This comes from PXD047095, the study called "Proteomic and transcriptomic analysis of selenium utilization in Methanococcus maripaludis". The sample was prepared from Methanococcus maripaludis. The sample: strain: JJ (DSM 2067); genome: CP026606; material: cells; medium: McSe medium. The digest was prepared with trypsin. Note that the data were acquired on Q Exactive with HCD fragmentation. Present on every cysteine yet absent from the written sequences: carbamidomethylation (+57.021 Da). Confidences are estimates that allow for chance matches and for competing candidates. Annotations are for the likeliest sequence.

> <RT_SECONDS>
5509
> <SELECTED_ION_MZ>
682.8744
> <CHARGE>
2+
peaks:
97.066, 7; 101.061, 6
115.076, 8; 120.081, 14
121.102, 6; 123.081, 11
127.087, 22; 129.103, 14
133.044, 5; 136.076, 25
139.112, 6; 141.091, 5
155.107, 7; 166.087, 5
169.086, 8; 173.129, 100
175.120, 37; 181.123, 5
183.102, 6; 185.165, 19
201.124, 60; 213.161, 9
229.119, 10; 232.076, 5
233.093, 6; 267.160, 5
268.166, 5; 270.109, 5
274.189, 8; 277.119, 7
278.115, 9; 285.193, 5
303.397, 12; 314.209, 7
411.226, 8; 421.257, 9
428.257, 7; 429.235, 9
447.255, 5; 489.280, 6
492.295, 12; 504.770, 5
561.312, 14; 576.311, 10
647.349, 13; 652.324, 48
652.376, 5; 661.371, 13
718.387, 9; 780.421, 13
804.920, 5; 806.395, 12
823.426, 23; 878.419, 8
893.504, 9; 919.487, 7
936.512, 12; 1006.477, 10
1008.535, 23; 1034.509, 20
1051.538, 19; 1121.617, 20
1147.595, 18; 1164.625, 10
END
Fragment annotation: a2 173.129, b2 201.124, y5 652.324, y1 175.120, y6 823.426, y8-17 1034.509, y8 1051.538, y9-17 1147.595, imm(F) 120.081, y7 936.512, y4 492.295, y6-17 806.395, y9 1164.625, int. LD 229.119, y3 421.257, b4 429.235, y2 274.189, b4-18 411.226, y7-17 919.487, b3 314.209, int. CA 232.076, int. LK(+43.01) 285.193, imm(C(cam)) 133.044
Ranked matches:
* SILDLK(+43.01)CAFVR, good
Calculated mass: 1363.7282 Da
Cleavages seen: 9 of 10
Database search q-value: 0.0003
Protein match: Tetrahydromethanopterin:alpha-L-glutamate ligase (mptN, Q6LZC7)
Position in protein: 52-62
Taxon: Methanococcus maripaludis
Precursor neutral mass: 1363.734 Da
Order not fixed by the main ion series: S1-I2